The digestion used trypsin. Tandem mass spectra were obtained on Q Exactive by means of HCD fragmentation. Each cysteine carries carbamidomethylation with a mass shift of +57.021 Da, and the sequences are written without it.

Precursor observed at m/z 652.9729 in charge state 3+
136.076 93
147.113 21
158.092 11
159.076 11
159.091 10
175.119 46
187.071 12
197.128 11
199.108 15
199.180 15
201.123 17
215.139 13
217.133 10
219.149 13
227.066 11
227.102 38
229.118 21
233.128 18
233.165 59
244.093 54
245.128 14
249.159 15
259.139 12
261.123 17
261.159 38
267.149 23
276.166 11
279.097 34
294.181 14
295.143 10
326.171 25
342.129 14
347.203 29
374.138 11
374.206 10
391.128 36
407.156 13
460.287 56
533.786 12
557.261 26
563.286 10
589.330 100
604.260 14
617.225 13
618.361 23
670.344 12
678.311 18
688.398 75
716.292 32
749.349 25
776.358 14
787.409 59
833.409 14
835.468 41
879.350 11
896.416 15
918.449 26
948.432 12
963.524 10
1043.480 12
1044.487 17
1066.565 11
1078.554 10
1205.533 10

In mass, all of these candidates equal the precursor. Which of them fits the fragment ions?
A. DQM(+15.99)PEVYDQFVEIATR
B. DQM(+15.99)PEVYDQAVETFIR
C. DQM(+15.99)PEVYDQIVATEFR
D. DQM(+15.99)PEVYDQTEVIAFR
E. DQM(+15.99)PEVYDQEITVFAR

A
Matches (b and y ions) = 14 for A, 9 for B, 9 for C, 9 for D and 9 for E.

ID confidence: 99%
Peaks accounted for: y1 at 175.119, y2 at 276.166, y3 at 347.203, y4 at 460.287, y5 at 589.330, y6 at 688.398, y7 at 835.468, y8 at 963.524, y9 at 1078.554, b2 at 244.093, b3 at 391.128, b5 at 617.225, b6 at 716.292, b7 at 879.350, y1-NH3 at 158.092, y2-NH3 at 259.139, b2-NH3 at 227.066, internal PE-CO at 199.108, internal EV-CO at 201.123, internal PE at 227.102, internal EV at 229.118, internal YD at 279.097, internal PEV at 326.171, internal M(+15.99)PE at 374.138, internal YDQ at 407.156, internal PEVYD at 604.260, imm Y at 136.076